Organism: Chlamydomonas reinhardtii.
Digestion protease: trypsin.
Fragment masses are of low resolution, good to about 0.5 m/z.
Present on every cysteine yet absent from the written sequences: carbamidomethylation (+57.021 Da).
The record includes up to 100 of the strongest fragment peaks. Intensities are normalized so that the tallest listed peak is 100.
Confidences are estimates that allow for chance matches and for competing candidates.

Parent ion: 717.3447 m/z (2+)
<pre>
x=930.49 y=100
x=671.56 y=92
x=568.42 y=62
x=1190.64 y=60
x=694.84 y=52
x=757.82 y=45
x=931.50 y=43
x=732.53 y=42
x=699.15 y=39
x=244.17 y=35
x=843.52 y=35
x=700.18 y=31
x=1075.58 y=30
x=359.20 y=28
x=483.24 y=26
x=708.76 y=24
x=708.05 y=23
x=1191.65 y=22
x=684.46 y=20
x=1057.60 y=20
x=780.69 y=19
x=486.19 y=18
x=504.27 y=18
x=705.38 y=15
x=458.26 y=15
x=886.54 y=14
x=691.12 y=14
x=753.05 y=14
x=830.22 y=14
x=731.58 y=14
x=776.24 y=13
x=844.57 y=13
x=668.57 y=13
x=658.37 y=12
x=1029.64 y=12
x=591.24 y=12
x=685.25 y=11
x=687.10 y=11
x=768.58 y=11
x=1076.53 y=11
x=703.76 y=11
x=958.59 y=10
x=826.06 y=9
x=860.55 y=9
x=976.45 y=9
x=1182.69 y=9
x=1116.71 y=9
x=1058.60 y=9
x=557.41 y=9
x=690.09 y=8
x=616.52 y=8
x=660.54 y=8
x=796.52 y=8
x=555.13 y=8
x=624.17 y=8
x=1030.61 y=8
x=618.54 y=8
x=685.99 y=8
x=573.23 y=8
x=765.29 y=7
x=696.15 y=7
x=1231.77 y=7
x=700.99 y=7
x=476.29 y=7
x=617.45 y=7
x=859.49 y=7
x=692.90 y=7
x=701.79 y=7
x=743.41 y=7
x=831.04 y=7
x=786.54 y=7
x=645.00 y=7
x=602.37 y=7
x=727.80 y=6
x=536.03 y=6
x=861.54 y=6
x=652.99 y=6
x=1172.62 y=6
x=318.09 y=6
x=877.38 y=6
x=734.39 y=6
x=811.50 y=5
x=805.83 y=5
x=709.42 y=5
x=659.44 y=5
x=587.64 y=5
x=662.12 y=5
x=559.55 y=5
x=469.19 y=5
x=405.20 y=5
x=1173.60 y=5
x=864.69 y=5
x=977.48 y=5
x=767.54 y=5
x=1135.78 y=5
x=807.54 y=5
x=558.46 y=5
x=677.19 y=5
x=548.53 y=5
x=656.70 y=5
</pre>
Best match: MADSVSGQTVVDPK - 99%
Formula: C59H100N16O23S
Monoisotopic mass: 1432.6868 Da
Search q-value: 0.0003
From protein: PRP1 splicing factor N-terminal domain-containing protein (CHLRE_14g633650v5, A0A2K3CYX5)
Protein's organism: Chlamydomonas reinhardtii
Neutral mass: 1432.675 Da
Residues whose order the peaks leave open: M1-A2, P13-K14
Peak annotations: 930.49 -> y9, 1190.64 -> b12, 931.50 -> y9 isotope, 244.17 -> y2, 843.52 -> y8, 1075.58 -> b11, 359.20 -> y3, 1191.65 -> b12 isotope, 1057.60 -> b11-H2O, 486.19 -> b5-H2O, 504.27 -> b5, 458.26 -> y4, 776.24 -> b8, 844.57 -> y8 isotope, 658.37 -> y6, 1029.64 -> y10, 591.24 -> b6, 1076.53 -> b11 isotope, 976.45 -> b10, 1116.71 -> y11, 1058.60 -> b11-H2O isotope, 557.41 -> y5, 616.52 -> y12 2+, 1030.61 -> y10 isotope, 573.23 -> b6-H2O, 1231.77 -> y12, 476.29 -> a5, 786.54 -> y7, 1172.62 -> b12-H2O, 318.09 -> b3, 877.38 -> b9, 659.44 -> y6 isotope, 405.20 -> b4, 977.48 -> b10 isotope